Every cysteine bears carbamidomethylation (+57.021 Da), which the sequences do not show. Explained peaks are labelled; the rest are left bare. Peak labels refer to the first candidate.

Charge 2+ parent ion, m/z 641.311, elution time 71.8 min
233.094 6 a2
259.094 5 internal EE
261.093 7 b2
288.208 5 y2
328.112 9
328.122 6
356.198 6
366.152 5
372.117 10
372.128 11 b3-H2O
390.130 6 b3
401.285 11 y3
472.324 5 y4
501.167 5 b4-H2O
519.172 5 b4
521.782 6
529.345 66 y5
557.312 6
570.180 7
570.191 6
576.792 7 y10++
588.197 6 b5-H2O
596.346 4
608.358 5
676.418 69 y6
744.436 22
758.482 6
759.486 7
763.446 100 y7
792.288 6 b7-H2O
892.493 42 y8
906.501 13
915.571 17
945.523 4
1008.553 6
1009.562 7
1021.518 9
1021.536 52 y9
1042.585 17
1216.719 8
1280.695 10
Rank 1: EMEESFGALLR (prob. 0.99)
Elemental formula: C55H88N14O19S | Matched intensity: 68% | Backbone bonds with an ion: 9 of 10 | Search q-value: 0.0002 | Neutral mass: 1280.607 Da

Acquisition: Digestion enzyme: trypsin. Recorded on timsTOF HT.